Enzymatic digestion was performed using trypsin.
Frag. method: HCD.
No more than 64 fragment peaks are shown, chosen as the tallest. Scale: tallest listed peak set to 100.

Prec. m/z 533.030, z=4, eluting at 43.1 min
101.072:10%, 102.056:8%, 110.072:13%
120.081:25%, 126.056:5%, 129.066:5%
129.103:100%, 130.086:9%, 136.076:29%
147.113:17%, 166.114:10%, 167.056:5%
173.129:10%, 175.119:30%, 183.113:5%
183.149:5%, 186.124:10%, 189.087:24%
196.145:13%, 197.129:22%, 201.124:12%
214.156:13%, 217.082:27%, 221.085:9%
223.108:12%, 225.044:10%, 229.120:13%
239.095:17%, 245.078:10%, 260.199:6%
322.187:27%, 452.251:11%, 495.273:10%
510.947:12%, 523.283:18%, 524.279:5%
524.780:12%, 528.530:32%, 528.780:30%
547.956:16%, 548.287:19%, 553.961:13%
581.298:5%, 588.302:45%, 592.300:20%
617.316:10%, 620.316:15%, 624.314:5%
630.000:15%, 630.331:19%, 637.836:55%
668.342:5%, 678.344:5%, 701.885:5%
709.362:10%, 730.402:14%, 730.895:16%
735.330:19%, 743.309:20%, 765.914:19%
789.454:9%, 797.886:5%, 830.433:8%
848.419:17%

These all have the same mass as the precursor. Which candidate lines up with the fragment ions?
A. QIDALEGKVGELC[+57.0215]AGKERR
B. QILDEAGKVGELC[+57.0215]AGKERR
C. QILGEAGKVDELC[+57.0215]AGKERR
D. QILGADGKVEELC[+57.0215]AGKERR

QILDEAGKVGELC[+57.0215]AGKERR, option B. In terms of matched b and y ions, the counts are 8 for A, 13 for B, 6 for C and 6 for D.

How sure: 90%
Peak annotations: y1 = 175.119; y2++ = 166.114; y8++ = 495.273; y10++ = 588.302; y11++ = 637.836; y12++ = 701.885; y13++ = 730.402; y14++ = 765.914; y14+++ = 510.947; y15++ = 830.433; y15+++ = 553.961; y16+++ = 592.300; y17+++ = 630.000; b4-H2O = 452.251; b5-H2O = 581.298; b7-H2O = 709.362; a1 = 101.072; a2 = 214.156; p-H2O++++ = 528.530; p-NH3++++ = 528.780; imm. E = 102.056; y17+++ isotope = 630.331